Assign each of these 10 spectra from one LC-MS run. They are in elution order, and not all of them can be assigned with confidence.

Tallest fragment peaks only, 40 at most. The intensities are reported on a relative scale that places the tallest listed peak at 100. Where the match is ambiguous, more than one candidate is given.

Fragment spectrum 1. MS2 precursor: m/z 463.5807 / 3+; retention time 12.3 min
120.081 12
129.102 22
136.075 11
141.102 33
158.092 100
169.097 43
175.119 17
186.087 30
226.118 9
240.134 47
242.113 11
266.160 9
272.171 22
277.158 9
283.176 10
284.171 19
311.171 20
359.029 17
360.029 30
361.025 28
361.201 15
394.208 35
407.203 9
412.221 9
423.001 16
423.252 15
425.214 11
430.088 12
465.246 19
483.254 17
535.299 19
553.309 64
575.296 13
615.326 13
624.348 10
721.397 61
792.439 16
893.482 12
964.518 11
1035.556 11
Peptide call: [+57.0215]-GAPAAATAPAPTAHK (more likely than not)
Precursor neutral mass: 1387.720 Da
Matched peaks: {"129.102": "y1-H2O", "141.102": "int(AP-CO)", "158.092": "a2", "169.097": "int(AP)", "186.087": "b2", "240.134": "int(APA)", "266.160": "y2-H2O", "277.158": "y5 2+", "284.171": "y2", "311.171": "int(APAA)", "361.201": "y7 2+", "407.203": "b5-H2O", "412.221": "int(PAAAT)", "425.214": "b5", "483.254": "int(PAAATA)", "535.299": "y5-H2O", "553.309": "y5", "575.296": "int(PAPTAH)", "624.348": "y6", "721.397": "y7", "792.439": "y8", "893.482": "y9", "964.518": "y10", "1035.556": "y11"}

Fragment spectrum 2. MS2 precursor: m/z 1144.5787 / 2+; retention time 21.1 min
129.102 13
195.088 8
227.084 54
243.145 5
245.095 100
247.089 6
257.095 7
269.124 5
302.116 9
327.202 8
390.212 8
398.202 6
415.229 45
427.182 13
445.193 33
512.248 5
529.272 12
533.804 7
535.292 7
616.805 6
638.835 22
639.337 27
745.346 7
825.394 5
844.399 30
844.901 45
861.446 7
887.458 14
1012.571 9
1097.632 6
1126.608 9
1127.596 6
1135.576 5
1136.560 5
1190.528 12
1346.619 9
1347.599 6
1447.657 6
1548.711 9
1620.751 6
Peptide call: IKGIQQATTGVSQETSENPGNK with an M+1 precursor (highly likely)
Share of listed intensity explained: 23%; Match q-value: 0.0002; Precursor neutral mass: 2287.143 Da (M+1 peak)
Matched peaks: {"129.102": "y1-H2O", "243.145": "y2-H2O", "269.124": "int(NPG)", "398.202": "y4-NH3", "415.229": "y4", "512.248": "y5-NH3", "529.272": "y5", "745.346": "y7", "1097.632": "b11", "1190.528": "y11", "1346.619": "y13", "1447.657": "y14", "1548.711": "y15"}

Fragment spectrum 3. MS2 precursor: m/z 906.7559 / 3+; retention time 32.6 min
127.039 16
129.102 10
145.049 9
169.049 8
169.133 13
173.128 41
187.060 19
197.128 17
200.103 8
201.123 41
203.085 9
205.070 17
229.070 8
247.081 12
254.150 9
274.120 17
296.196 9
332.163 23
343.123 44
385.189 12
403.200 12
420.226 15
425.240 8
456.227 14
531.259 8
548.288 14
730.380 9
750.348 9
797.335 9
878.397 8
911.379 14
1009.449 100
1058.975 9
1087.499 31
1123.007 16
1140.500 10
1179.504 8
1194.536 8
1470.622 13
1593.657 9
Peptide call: SIMAAAGVPVVEGYH[+57.0215]GEDQSDQC[+57.0215]LK (more likely than not)
Precursor neutral mass: 2717.246 Da
Matched peaks: {"129.102": "y1-H2O", "169.133": "int(VP-CO)", "173.128": "a2", "197.128": "int(VP)", "200.103": "int(AAG)", "201.123": "b2", "203.085": "int(MA)", "254.150": "int(GVP)", "274.120": "int(C[+57.0215]L)", "296.196": "int(VPV)", "332.163": "b3", "385.189": "b4-H2O", "403.200": "b4", "420.226": "y3", "425.240": "int(PVVE)", "456.227": "b5-H2O", "531.259": "y4-NH3", "548.288": "y4", "750.348": "y6", "797.335": "y13 2+", "878.397": "y7", "911.379": "y15 2+", "1009.449": "y17 2+", "1058.975": "y18 2+", "1087.499": "y19 2+", "1123.007": "y20 2+", "1179.504": "y10", "1593.657": "y13"}

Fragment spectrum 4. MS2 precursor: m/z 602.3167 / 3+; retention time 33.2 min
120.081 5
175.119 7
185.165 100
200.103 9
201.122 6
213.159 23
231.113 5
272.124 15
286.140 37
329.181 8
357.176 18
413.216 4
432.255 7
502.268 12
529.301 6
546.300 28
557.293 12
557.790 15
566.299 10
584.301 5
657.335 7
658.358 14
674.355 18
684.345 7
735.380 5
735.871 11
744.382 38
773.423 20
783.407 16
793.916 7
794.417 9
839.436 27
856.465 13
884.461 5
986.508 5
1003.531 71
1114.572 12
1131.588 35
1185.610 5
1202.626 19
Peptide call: ESVLVEWRDATEKNK with an M+1 precursor (less likely); alternatively FSPPSPLPQAVFSTSSR (less likely)
Another sequence also explains some of the peaks.
Precursor neutral mass: 1803.928 Da (M+1 peak)
Matched peaks, taking the likeliest candidate: {"557.790": "b9 2+", "584.301": "b10-H2O 2+", "1114.572": "b9", "1185.610": "b10"}

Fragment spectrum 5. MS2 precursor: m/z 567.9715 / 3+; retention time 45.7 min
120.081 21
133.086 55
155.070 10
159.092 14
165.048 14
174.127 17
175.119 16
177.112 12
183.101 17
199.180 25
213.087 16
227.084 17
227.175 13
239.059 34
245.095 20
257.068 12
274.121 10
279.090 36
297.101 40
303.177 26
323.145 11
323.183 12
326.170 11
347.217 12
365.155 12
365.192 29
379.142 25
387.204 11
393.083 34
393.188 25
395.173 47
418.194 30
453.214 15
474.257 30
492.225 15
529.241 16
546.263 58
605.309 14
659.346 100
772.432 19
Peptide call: LLC[+57.0215]FAPDLIINEQR (almost certain)
Share of listed intensity explained: 39%; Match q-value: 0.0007; Precursor neutral mass: 1700.893 Da
Matched peaks: {"120.081": "imm(F)", "175.119": "y1", "199.180": "a2", "227.175": "b2", "303.177": "y2", "326.170": "int(PDL)", "379.142": "int(C[+57.0215]FA)", "387.204": "b3", "492.225": "int(LC[+57.0215]FA)", "529.241": "y4-NH3", "546.263": "y4", "605.309": "b5", "659.346": "y5", "772.432": "y6"}

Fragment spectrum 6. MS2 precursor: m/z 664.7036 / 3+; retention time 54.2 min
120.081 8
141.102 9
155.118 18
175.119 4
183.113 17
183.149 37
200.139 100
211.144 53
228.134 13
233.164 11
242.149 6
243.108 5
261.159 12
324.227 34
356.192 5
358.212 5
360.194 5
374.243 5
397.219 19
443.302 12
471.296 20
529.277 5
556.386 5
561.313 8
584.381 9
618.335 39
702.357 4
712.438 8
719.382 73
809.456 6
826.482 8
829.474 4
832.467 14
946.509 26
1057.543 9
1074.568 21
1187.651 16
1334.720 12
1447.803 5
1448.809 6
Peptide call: no reliable match
Precursor neutral mass: 1991.089 Da

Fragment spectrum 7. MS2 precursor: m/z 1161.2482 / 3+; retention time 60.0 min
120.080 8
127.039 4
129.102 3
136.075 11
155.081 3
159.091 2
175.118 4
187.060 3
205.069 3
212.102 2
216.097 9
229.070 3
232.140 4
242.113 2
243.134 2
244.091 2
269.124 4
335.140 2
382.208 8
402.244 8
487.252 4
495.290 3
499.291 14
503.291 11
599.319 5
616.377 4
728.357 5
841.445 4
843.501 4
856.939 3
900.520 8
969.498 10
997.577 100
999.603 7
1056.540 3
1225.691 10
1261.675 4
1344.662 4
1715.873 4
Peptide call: PGSPFLELSQFAGYQLYDNEEVPGGGIITGIGR (highly likely)
Share of listed intensity explained: 83%; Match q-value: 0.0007; Precursor neutral mass: 3480.723 Da
Matched peaks: {"120.080": "imm(F)", "136.075": "imm(Y)", "155.081": "b2", "175.118": "y1", "212.102": "int(PGG)", "216.097": "int(SQ)", "232.140": "y2", "242.113": "b3", "243.134": "int(LE)", "244.091": "int(NE)", "269.124": "int(PGGG)", "382.208": "int(PGGGI)", "402.244": "y4", "487.252": "int(PFLE)", "495.290": "int(PGGGII)", "499.291": "y11 2+", "503.291": "y5", "599.319": "b6", "616.377": "y6", "728.357": "b7", "841.445": "b8", "843.501": "y9", "900.520": "y10", "997.577": "y11", "1056.540": "b10", "1225.691": "y13"}

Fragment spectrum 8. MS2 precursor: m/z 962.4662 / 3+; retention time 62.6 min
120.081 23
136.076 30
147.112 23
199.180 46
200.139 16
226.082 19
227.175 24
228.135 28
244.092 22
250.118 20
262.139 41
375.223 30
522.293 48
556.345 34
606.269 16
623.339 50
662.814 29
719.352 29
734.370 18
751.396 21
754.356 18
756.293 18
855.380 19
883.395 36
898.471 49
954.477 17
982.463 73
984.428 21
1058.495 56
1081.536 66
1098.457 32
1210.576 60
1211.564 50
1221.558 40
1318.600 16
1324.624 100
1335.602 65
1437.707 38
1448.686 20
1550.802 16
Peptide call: LLDSMH[+57.0215]EVVENLLNYC[+57.0215]FQTFLDK (about even); alternatively LLDSM[+57.0215]HEVVENLLNYC[+57.0215]FQTFLDK (less likely); alternatively LLD[+57.0215]SMHEVVENLLNYC[+57.0215]FQTFLDK (less likely)
Positional isomers that this scan does not fully resolve.
Precursor neutral mass: 2884.377 Da
Matched peaks, taking the likeliest candidate: {"120.081": "imm(F)", "136.076": "imm(Y)", "147.112": "y1", "199.180": "a2", "200.139": "int(NL-CO)", "226.082": "int(EN-H2O)", "227.175": "b2", "228.135": "int(NL)", "244.092": "int(EN)", "262.139": "y2", "375.223": "y3", "522.293": "y4", "623.339": "y5", "662.814": "b11 2+", "719.352": "b12 2+", "734.370": "y6-NH3", "751.396": "y6", "754.356": "b6", "883.395": "b7", "898.471": "y7", "982.463": "b8", "1058.495": "y8", "1081.536": "b9", "1210.576": "b10", "1221.558": "y9", "1324.624": "b11", "1335.602": "y10", "1437.707": "b12", "1448.686": "y11", "1550.802": "b13"}

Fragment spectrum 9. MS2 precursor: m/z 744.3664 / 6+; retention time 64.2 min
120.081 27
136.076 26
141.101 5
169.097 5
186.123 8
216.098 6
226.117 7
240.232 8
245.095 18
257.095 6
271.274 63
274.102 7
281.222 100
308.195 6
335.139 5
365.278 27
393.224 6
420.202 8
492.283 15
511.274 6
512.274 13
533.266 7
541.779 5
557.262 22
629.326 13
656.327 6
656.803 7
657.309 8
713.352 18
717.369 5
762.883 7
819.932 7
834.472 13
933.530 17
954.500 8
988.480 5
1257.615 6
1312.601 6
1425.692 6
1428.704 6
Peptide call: LWESMSTQAFLPSPPLPSDMLTYTELVLDDQGQLVHMNR with an M+1 precursor (about even)
Precursor neutral mass: 4460.155 Da (M+1 peak)
Matched peaks: {"120.081": "imm(F)", "136.076": "imm(Y)", "308.195": "int(PPL)", "420.202": "y3", "492.283": "int(PSPPL)", "533.266": "y9-NH3 2+", "541.779": "y9 2+", "557.262": "y4", "656.327": "y5", "656.803": "y11 2+", "657.309": "y11 2+ isotope", "713.352": "y12 2+", "762.883": "y13 2+", "954.500": "y8", "1312.601": "y11", "1425.692": "y12"}

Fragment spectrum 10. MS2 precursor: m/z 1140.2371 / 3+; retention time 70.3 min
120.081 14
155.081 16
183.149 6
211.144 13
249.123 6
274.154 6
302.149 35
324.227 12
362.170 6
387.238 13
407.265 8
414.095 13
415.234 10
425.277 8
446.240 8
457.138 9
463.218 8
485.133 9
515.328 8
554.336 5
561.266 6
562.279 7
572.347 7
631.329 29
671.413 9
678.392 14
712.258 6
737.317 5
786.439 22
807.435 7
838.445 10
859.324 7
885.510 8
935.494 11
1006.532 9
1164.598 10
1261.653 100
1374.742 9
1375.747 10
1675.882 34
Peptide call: FC[+47.9847]DAFNIPLITFVDVPGFLPGTAQEYGGIIR (about even)
Precursor neutral mass: 3417.689 Da
Matched peaks: {"120.081": "imm(F)", "155.081": "int(PG)", "183.149": "int(IP-CO)", "211.144": "int(IP)", "249.123": "int(TF)", "302.149": "int(PGF)", "324.227": "int(IPL)", "362.170": "int(FVD)", "414.095": "b3", "415.234": "int(PGFL)", "425.277": "int(PLIT)", "446.240": "int(AFNI)", "457.138": "a4", "463.218": "int(TFVD)", "485.133": "b4", "515.328": "y5", "572.347": "int(PLITF)", "631.329": "y12 2+", "671.413": "int(PLITFV)", "678.392": "y6", "807.435": "y7", "838.445": "y16 2+", "859.324": "b7", "935.494": "y8", "1006.532": "y9", "1164.598": "y11", "1261.653": "y12", "1374.742": "y13", "1375.747": "y13 isotope", "1675.882": "y16"}

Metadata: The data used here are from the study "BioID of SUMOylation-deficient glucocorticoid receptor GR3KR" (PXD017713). The sample is from Homo sapiens. Conditions of this sample: strain: Flp-In 293 T-REx; material: cells; genotype: BirA*-GR3KR SUMOylation-deficient glucocorticoid receptor (K277,293,703R), tetracycline-inducible; treatment: vehicle (ethanol); time: 6 h; extract: Strep-Tactin biotin pull-down. The proteins had been digested by trypsin. Acquisition: HCD on LTQ Orbitrap Elite.